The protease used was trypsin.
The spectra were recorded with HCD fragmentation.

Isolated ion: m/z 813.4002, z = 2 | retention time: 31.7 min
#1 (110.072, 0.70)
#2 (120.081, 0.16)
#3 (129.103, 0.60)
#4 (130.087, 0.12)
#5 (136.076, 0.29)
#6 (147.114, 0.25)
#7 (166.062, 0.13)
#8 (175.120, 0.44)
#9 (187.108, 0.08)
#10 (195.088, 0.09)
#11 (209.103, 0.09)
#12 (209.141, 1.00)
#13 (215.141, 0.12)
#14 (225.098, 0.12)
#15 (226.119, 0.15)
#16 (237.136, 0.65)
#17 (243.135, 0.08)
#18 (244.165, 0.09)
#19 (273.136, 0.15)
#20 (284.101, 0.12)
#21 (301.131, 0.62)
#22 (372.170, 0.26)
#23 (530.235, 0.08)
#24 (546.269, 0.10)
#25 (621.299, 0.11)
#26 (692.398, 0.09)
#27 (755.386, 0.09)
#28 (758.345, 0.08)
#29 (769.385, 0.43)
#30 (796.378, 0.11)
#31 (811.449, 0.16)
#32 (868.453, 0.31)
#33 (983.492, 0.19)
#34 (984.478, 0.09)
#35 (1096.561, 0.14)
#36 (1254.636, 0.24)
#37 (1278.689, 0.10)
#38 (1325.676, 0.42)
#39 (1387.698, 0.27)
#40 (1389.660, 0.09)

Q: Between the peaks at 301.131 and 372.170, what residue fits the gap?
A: Measured gap 71.039 versus residue mass 71.037: a match to alanine (A).

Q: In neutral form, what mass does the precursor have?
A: That works out to 1624.786 Da: (m/z − 1.00728) × 2.

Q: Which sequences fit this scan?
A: YHASAIDVPGPEVDR (0.99)

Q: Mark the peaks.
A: 175.12 (y1) | 769.39 (y7) | 868.45 (y8) | 983.49 (y9) | 1096.56 (y10) | 1254.64 (y12) | 1325.68 (y13) | 301.13 (b2) | 372.17 (b3) | 530.24 (b5) | 758.35 (b7) | 273.14 (a2) | 209.10 (int. HA) | 110.07 (immonium H) | 136.08 (immonium Y)

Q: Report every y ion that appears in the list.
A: y1, y7, y8, y9, y10, y12 and y13.

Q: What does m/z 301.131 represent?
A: At m/z 301.131: b2, corresponding to the first 2 residues (YH), charge 1+.

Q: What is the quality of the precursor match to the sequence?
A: Theoretical m/z 813.3995; mass error +0.8 ppm.

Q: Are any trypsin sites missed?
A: Missed sites: 0.